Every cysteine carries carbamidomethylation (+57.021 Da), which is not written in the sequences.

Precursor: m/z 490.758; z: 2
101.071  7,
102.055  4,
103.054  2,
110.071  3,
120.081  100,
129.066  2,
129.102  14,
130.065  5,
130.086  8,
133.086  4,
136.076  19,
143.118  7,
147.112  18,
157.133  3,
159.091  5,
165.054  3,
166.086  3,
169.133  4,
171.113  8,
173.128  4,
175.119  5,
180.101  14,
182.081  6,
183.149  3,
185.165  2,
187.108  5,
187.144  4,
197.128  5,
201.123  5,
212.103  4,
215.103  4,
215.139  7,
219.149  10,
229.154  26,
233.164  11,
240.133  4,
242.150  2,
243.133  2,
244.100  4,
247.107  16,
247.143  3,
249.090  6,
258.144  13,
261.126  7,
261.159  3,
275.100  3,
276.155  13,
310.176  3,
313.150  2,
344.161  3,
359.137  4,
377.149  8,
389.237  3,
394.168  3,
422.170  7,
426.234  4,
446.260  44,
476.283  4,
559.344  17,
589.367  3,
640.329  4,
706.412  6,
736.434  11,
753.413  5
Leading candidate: (pyro)-QYFLGLEK
Estimated confidence: near certain, 99%
Mods: cyclisation to pyroglutamate on the N-terminus | Calculated monoisotopic mass: 979.5015 Da | Share of listed intensity explained: 62% | Bonds covered: 6 of 7 | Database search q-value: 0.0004 | Protein: Photosystem I chlorophyll a/b-binding protein 3-1, chloroplastic (LHCA3, Q9SY97) | Neutral mass: 979.501 Da | Residues the ladder does not order: Q1-Y2
Matched peaks: 101.071 immonium Q, 102.055 immonium E, 120.081 immonium F, 129.102 y1-H2O, 130.086 y1-NH3, 136.076 immonium Y, 143.118 int(LG-CO), 147.112 y1, 171.113 int(LG), 215.139 int(LE-CO), 233.164 int(FL-CO), 243.133 int(LE), 247.107 a2, 258.144 y2-H2O, 261.159 int(FL), 275.100 b2, 276.155 y2, 389.237 y3, 422.170 b3, 426.234 y7-H2O(2+), 446.260 y4, 559.344 y5, 706.412 y6

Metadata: In terms of species, the sample is from Arabidopsis thaliana. Experimental condition: material: anthers; time: flower stage 12-15; genotype: wild type; extract: anti-FLAG immunoprecipitation. Digested with trypsin. Instrument used: LTQ. Fragmentation used: HCD.